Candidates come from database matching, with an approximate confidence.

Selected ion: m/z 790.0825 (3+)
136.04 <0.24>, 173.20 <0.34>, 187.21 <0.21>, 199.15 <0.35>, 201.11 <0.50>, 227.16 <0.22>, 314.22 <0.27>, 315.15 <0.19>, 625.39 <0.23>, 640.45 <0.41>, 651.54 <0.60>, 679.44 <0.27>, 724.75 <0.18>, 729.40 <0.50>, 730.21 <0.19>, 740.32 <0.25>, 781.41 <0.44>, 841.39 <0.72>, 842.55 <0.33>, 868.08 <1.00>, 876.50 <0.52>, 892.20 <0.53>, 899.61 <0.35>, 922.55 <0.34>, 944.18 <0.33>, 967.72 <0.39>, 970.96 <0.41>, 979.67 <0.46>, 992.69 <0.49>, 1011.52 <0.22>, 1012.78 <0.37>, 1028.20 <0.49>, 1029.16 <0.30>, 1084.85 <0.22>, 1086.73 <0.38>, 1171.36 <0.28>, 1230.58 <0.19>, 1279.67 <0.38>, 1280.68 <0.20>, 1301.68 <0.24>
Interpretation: SLLAWLDRSPFAAVTDYSVTR
ID confidence: fairly high, 90%
Modifications: none
Formula: C108H166N28O32
Precursor mass error: +1.4 ppm
Bonds covered: 8 of 20
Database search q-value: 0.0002
Precursor neutral mass: 2367.226 Da
Peak identities: 136.04 is imm Y | 173.20 is a2 | 201.11 is b2 | 314.22 is b3 | 625.39 is y5 | 679.44 is b12^2+ | 740.32 is y6 | 781.41 is b7-H2O | 841.39 is y7 | 842.55 is y7 isotope | 899.61 is y16^2+ | 992.69 is y17^2+ | 1011.52 is y9 | 1028.20 is y18^2+ | 1084.85 is y19^2+

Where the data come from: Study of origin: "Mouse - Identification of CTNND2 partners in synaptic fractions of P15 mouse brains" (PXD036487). The sample was sourced from Mus musculus. Recorded for this sample: strain: Swiss; material: brain synaptic membrane fraction; time: postnatal day 15. Digestion: trypsin. Spectra from Orbitrap Fusion, fragmentation method HCD. MS2 resolution: low (0.5 m/z tolerance).